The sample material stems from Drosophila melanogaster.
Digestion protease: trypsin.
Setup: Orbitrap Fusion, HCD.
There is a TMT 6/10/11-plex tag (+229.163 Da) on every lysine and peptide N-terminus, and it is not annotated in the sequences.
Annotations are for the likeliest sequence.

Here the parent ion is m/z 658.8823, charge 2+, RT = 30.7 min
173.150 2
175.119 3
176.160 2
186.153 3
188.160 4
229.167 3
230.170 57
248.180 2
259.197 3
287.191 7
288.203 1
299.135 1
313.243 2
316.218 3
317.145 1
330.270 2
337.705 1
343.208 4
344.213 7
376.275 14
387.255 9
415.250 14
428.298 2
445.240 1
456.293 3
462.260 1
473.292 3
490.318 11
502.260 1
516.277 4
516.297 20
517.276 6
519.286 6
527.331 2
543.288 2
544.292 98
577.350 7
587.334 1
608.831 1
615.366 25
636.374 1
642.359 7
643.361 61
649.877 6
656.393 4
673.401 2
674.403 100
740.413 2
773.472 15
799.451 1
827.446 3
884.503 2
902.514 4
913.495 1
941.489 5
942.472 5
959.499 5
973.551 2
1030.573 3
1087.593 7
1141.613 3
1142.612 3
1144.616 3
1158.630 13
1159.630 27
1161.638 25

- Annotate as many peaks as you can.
  y1 (376.275), y2 (490.318), y3 (577.350), y4 (674.403), y4^2+ (337.705), y5 (773.472), y6 (902.514), y7 (973.551), y8 (1030.573), b1 (287.191), b2 (344.213), b3 (415.250), b4 (544.292), b5 (643.361), b6 (740.413), b7 (827.446), b8 (941.489), y2-NH3 (473.292), y4-H2O (656.393), y6-H2O (884.503), a1 (259.197), a2 (316.218), a3 (387.255), a4 (516.297), a5 (615.366), a7 (799.451), a8 (913.495), parent-H2O^2+ (649.877), int PSN (299.135), intact tag (230.170)

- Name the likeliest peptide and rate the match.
  1. GGAEVPSNK - 0.99

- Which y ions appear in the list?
  y1, y2, y3, y4, y5, y6, y7 and y8.

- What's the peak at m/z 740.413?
  Ion: b6. m/z: 740.413. Corresponds to the first 6 residues (GGAEVP), charge 1+.